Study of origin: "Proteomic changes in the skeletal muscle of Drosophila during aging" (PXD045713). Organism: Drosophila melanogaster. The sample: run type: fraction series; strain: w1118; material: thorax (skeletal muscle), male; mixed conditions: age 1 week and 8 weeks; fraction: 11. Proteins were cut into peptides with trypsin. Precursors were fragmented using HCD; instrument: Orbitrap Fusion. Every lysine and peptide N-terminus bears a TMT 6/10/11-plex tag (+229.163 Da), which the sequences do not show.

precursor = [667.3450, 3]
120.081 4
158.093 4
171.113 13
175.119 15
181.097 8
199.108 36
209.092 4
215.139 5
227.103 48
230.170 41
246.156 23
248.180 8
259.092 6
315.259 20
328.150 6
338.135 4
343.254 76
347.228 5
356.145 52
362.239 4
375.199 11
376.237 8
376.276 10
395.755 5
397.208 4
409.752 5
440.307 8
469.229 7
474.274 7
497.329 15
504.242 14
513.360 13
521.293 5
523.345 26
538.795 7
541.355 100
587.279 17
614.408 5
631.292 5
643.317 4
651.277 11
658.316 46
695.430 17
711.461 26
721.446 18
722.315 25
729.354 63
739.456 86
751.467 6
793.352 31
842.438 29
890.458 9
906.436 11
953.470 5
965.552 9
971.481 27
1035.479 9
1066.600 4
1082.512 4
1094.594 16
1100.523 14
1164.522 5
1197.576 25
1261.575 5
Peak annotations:
158.093 → y1-NH3
171.113 → internal-PT-CO
175.119 → y1
181.097 → internal-PT-H2O
199.108 → internal-PT
209.092 → internal-PE-H2O
227.103 → internal-PE
230.170 → whole tag
246.156 → y2
259.092 → internal-EE
315.259 → a1
328.150 → internal-TPE
338.135 → internal-PEE-H2O
343.254 → b1
356.145 → internal-PEE
375.199 → y3
397.208 → internal-PTPT
440.307 → b2
469.229 → internal-PEEL
504.242 → y4
513.360 → a3
523.345 → b3-H2O
541.355 → b3
587.279 → y5-CH4SO
631.292 → y11(2+)
651.277 → y5
658.316 → y6-CH4SO
711.461 → a5
721.446 → b5-H2O
722.315 → y6
729.354 → y7-CH4SO
739.456 → b5
793.352 → y7
842.438 → y8-CH4SO
906.436 → y8
965.552 → b7
971.481 → y9-CH4SO
1035.479 → y9
1066.600 → a8
1094.594 → b8
1100.523 → y10-CH4SO
1164.522 → y10
1197.576 → y11-CH4SO
1261.575 → y11
Assignment: LPTPTPEELAAM[Oxidation]EEAR
Probability: 0.99
Theoretical neutral mass: 1999.0135 Da
Mass error: -0.2 ppm
Matched intensity: 88%
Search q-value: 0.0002
Source protein: Tropomyosin-1, isoforms 33/34 (Tm1, P49455)
Position in protein: 301-316
Observed mass: 1999.013 Da